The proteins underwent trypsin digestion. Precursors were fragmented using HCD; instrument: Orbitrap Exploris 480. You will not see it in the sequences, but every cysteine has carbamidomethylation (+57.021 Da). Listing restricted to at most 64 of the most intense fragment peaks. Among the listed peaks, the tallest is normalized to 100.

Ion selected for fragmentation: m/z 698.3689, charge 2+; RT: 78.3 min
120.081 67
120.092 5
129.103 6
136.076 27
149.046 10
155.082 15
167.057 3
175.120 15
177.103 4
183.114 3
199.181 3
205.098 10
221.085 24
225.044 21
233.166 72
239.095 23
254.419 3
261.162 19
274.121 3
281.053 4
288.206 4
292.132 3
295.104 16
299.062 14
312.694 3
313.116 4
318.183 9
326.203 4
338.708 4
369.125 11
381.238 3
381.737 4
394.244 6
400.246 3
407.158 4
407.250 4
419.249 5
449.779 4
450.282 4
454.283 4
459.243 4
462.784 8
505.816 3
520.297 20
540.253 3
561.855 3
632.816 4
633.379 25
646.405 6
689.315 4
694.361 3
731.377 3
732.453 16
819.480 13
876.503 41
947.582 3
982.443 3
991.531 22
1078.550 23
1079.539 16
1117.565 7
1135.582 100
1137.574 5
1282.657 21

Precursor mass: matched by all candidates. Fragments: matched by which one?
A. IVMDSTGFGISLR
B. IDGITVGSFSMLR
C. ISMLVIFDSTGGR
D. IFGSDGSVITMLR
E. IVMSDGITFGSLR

Candidate D.

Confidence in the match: 99%
Assignments: imm F (120.081), y1 (175.120), int. FG-CO (177.103), int. FG (205.098), a2 (233.166), b2 (261.162), int. FGS-H2O (274.121), y2 (288.206), int. FGS (292.132), b3 (318.183), int. FGSD (407.158), y3 (419.249), y4 (520.297), y12-H2O^2+ (632.816), y5 (633.379), y6 (732.453), y7 (819.480), y8 (876.503), y9 (991.531), y10 (1078.550), y11-H2O (1117.565), y11 (1135.582), y12 (1282.657)